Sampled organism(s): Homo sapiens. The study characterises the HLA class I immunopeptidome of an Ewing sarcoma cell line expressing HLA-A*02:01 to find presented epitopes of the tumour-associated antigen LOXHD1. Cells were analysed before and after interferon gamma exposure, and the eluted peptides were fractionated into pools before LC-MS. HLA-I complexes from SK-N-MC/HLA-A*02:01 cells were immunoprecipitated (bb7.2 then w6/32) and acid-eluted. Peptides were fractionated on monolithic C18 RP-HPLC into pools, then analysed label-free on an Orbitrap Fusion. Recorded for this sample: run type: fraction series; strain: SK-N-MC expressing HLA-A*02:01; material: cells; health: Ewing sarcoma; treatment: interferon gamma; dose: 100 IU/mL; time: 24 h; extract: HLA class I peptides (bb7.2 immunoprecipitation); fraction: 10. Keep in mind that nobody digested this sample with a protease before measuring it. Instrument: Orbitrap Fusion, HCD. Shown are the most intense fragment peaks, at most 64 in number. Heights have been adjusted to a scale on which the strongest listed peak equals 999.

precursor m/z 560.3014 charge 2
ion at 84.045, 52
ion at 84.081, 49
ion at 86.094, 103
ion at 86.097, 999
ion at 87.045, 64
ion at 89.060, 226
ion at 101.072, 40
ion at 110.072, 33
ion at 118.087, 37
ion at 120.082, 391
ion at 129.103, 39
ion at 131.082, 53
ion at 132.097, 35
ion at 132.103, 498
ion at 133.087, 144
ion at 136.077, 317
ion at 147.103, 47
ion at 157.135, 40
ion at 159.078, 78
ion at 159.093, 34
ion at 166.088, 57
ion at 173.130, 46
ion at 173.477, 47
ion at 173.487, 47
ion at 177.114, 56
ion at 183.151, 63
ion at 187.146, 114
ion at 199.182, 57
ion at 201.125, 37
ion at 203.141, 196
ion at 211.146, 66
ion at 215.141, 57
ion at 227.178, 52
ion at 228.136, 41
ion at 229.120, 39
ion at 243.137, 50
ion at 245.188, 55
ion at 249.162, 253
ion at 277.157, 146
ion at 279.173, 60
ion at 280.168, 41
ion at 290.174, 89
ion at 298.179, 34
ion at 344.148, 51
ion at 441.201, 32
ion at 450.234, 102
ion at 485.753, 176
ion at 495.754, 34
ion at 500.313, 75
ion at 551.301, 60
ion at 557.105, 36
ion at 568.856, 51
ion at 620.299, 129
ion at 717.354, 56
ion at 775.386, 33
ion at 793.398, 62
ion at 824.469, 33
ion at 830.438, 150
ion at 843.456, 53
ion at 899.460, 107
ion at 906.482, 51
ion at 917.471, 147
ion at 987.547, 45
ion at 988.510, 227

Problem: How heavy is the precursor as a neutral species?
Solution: It is 1118.588 Da, since (m/z − 1.00728) × 2 gives that value.

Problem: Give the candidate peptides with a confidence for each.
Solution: YILDDPLSAL (confidence 0.99)

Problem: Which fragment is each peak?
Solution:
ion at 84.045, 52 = ?
ion at 84.081, 49 = ?
ion at 86.094, 103 = ?
ion at 86.097, 999 = L/I immonium
ion at 87.045, 64 = ?
ion at 89.060, 226 = ?
ion at 101.072, 40 = ?
ion at 110.072, 33 = ?
ion at 118.087, 37 = ?
ion at 120.082, 391 = ?
ion at 129.103, 39 = ?
ion at 131.082, 53 = SA-28 internal
ion at 132.097, 35 = ?
ion at 132.103, 498 = y1
ion at 133.087, 144 = ?
ion at 136.077, 317 = Y immonium
ion at 147.103, 47 = ?
ion at 157.135, 40 = ?
ion at 159.078, 78 = SA internal
ion at 159.093, 34 = ?
ion at 166.088, 57 = ?
ion at 173.130, 46 = LS-28 internal
ion at 173.477, 47 = ?
ion at 173.487, 47 = ?
ion at 177.114, 56 = ?
ion at 183.151, 63 = PL-28 internal
ion at 187.146, 114 = ?
ion at 199.182, 57 = IL-28 internal
ion at 201.125, 37 = LS internal
ion at 203.141, 196 = y2
ion at 211.146, 66 = PL internal
ion at 215.141, 57 = ?
ion at 227.178, 52 = IL internal
ion at 228.136, 41 = ?
ion at 229.120, 39 = LD internal
ion at 243.137, 50 = ?
ion at 245.188, 55 = ?
ion at 249.162, 253 = a2
ion at 277.157, 146 = b2
ion at 279.173, 60 = ?
ion at 280.168, 41 = PLS-18 internal
ion at 290.174, 89 = y3
ion at 298.179, 34 = PLS internal
ion at 344.148, 51 = LDD internal
ion at 441.201, 32 = LDDP internal
ion at 450.234, 102 = ?
ion at 485.753, 176 = ?
ion at 495.754, 34 = ?
ion at 500.313, 75 = y5
ion at 551.301, 60 = precursor-18^2
ion at 557.105, 36 = ?
ion at 568.856, 51 = ?
ion at 620.299, 129 = b5
ion at 717.354, 56 = b6
ion at 775.386, 33 = ?
ion at 793.398, 62 = ?
ion at 824.469, 33 = ?
ion at 830.438, 150 = b7
ion at 843.456, 53 = y8
ion at 899.460, 107 = b8-18
ion at 906.482, 51 = ?
ion at 917.471, 147 = b8
ion at 987.547, 45 = ?
ion at 988.510, 227 = b9